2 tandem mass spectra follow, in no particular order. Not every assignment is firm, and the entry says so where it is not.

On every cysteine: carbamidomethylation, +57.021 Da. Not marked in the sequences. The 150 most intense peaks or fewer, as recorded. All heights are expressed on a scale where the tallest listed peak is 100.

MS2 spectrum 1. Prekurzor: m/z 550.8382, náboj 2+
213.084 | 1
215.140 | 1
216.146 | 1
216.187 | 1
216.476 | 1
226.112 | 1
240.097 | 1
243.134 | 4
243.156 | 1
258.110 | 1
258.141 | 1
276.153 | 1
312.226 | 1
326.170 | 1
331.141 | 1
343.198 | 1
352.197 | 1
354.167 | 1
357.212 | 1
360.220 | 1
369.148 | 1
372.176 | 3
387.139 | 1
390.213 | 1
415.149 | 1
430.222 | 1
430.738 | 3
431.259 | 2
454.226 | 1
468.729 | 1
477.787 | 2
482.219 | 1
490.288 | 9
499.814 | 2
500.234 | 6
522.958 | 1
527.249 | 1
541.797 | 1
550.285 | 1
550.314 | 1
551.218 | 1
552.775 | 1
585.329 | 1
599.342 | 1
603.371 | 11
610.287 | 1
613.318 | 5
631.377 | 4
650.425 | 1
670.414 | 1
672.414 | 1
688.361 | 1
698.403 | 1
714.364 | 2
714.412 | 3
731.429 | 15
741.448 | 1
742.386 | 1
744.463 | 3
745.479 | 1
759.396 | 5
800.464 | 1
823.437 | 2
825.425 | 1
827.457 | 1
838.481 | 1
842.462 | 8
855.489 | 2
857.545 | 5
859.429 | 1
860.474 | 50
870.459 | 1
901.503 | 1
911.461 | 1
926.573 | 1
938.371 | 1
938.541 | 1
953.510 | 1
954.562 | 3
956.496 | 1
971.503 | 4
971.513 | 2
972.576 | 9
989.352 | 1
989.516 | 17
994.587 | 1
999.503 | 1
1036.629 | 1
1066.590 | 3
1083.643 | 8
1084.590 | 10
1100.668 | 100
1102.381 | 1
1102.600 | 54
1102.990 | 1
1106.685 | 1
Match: KDLLK(lac)ANVK
Match confidence: 0.40
Identified fragments:
343.198  y3-NH3
357.212  b3
360.220  y3
431.259  y4
477.787  b8²⁺
631.377  y5
670.414  b5
741.448  b6
744.463  y6
838.481  b7-NH3
855.489  b7
857.545  y7
926.573  a8
954.562  b8
972.576  y8
1100.668  precursor

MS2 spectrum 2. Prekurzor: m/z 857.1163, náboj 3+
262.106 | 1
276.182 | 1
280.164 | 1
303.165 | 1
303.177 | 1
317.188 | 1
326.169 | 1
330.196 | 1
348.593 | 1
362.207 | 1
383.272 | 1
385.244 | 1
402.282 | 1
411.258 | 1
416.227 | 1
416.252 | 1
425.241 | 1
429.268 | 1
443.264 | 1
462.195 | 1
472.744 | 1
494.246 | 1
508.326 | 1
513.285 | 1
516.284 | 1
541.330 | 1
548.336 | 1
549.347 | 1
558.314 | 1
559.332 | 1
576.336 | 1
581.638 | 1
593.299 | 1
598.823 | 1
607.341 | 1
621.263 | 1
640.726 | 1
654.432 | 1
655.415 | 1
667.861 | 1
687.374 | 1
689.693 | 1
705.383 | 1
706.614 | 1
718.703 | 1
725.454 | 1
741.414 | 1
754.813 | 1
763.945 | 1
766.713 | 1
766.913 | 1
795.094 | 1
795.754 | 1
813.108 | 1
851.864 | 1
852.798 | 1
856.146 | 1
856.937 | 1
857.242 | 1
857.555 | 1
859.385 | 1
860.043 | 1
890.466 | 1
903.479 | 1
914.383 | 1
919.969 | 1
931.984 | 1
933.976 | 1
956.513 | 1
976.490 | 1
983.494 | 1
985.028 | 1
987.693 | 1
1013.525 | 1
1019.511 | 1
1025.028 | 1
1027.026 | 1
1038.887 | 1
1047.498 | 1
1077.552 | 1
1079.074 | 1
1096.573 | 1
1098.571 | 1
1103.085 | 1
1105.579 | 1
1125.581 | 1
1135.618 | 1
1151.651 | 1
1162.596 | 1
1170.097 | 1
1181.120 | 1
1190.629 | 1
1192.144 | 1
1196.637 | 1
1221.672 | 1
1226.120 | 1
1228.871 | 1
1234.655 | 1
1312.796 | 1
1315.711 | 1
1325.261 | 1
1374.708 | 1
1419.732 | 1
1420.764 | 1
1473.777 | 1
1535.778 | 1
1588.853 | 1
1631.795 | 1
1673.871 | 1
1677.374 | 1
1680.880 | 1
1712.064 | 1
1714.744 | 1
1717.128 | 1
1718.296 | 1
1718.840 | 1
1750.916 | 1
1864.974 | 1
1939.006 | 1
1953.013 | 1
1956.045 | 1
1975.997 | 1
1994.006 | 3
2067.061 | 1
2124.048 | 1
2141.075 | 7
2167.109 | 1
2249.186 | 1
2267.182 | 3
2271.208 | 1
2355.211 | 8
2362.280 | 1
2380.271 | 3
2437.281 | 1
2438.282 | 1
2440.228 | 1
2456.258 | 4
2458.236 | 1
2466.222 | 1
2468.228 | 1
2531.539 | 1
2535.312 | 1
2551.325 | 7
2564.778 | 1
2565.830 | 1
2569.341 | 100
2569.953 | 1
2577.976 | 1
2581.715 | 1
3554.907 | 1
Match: ITK(hib)FENAFLSHVISQHQSLLGN
Match confidence: 0.40
Identified fragments:
303.165  y3
411.258  b3-H2O
416.252  y4
429.268  b3
462.195  internal FENA
576.336  b4
687.374  b5-H2O
705.383  b5
766.913  y14²⁺
890.466  b7
983.494  y9
1019.511  b8-H2O
1025.028  b17-H2O²⁺
1077.552  b18²⁺
1096.573  y10
1125.581  b19-NH3²⁺
1190.629  b20²⁺
1374.708  b11
1419.732  y13
1473.777  b12
1750.916  y16
1864.974  y17
1939.006  b16
1975.997  y18-H2O
1994.006  y18
2067.061  b17
2124.048  y19-NH3
2141.075  y19
2249.186  b19-H2O
2267.182  b19
2355.211  y20
2380.271  b20
2437.281  b21
2438.282  b21 isotope
2456.258  y21
2569.341  precursor

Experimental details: Organism: Mus musculus. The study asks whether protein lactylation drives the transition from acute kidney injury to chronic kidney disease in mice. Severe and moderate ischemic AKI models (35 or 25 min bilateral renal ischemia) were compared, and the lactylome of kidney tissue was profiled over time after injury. The sample was digested using trypsin. Recorded on timsTOF Pro. The peak lists were processed by MaxQuant, which moves fragments of known charge to their 1+ m/z.